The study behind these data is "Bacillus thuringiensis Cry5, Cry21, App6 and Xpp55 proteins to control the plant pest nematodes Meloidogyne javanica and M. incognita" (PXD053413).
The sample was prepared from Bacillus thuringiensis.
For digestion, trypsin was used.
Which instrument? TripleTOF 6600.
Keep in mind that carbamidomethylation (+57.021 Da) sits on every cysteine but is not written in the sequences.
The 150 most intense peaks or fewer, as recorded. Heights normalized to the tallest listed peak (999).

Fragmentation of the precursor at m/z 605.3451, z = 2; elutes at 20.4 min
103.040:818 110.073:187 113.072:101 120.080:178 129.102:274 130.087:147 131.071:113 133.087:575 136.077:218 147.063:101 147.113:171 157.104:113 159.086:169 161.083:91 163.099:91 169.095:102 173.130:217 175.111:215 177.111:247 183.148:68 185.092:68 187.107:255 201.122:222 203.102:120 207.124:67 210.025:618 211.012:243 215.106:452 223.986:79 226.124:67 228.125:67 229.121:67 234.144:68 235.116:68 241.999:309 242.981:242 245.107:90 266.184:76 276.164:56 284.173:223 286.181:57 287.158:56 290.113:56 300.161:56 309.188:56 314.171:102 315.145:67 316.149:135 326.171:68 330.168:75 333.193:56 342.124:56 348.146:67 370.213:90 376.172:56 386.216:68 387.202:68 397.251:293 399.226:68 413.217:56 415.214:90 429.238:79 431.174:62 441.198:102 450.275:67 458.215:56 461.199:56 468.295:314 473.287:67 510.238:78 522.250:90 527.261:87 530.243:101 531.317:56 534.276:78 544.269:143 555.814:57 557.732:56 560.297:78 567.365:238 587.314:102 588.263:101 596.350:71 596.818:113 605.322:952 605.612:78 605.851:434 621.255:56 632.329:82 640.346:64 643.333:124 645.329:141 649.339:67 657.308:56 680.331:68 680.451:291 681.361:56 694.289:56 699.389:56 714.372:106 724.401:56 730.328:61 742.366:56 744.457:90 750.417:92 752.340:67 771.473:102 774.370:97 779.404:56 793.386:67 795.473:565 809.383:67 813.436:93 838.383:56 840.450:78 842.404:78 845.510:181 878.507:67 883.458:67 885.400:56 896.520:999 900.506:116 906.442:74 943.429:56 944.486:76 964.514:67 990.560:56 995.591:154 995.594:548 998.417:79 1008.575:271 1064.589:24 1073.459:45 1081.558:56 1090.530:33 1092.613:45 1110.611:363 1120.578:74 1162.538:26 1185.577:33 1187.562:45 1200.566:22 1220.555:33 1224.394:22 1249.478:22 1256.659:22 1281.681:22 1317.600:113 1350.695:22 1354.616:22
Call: VDVTDLVALHK 99%
Modified residues: none | Molecular formula: C54H92N14O17 | Monoisotopic mass: 1208.6765 Da | Share of listed intensity explained: 31% | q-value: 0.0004 | Order not shown by the fragments: none
Peak annotations: y8 (896.520), y7 (795.473), b2 (215.106), y10 (1110.611), y4 (468.295), y3 (397.251), y6 (680.451), y1-H2O (129.102), a2 (187.107), y5 (567.365), y2 (284.173), H immonium (110.073), y1 (147.113), y9 (995.591), y1-NH3 (130.087), DVT internal (316.149), b6 (643.333), b3 (314.171), b5 (530.243), b8 (813.436), b4 (415.214), TDL internal (330.168), precursor-H2O++ (596.350), DLVA internal (399.226), y8-H2O (878.507), y10++ (555.814), a3 (286.181), b7-H2O (724.401), y10-H2O (1092.613)